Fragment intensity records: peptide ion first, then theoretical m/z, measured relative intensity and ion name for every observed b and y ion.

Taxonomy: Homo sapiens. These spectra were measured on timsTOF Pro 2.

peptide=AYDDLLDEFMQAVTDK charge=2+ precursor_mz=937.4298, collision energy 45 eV
* 465.162 [1000] <b4>
* 533.293 [938] <y5>
* 939.460 [869] <y8>
* 691.330 [807] <b6>
* 578.246 [659] <b5>
* 1296.614 [591] <y11>
* 363.187 [580] <y3>
* 462.256 [523] <y4>
* 1183.530 [517] <y10>
* 1213.508 [506] <b10>
* 350.135 [483] <b3>
* 1068.503 [438] <y9>
* 792.392 [386] <y7>
* 806.357 [256] <b7>
* 1639.752 [256] <y14>
* 661.352 [244] <y6>
* 935.399 [119] <b8>

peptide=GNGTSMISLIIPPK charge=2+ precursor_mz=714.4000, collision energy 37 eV
* 861.413 [1000] <b9>
* 341.218 [915] <y3>
* 567.386 [864] <y5>
* 767.503 [754] <y7>
* 1011.627 [669] <y9>
* 748.329 [661] <b8>
* 1098.659 [568] <y10>
* 454.302 [534] <y4>
* 880.587 [398] <y8>

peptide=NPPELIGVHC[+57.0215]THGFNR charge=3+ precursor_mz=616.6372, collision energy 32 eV
* 649.315 [1000] <y11++>
* 867.431 [897] <y15++>
* 446.198 [858] <y7++>
* 592.773 [706] <y10++>
* 818.904 [632] <y14++>
* 564.262 [593] <y9++>
* 493.252 [515] <y4>
* 630.311 [510] <y5>
* 514.728 [505] <y8++>
* 551.282 [471] <b5>
* 1028.448 [431] <y8>
* 770.378 [417] <y13++>
* 780.375 [397] <b14++>
* 705.857 [363] <y12++>
* 1297.622 [348] <y11>
* 731.358 [279] <y6>
* 891.389 [216] <y7>
* 436.230 [157] <y3>

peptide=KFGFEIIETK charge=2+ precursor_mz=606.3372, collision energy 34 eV
* 732.414 [1000] <y6>
* 1083.572 [989] <y9>
* 377.203 [946] <y3>
* 248.160 [802] <y2>
* 722.387 [797] <b6>
* 936.504 [754] <y8>
* 835.471 [647] <b7>
* 964.514 [604] <b8>
* 603.371 [540] <y5>
* 490.287 [519] <y4>
* 609.303 [364] <b5>
* 480.261 [128] <b4>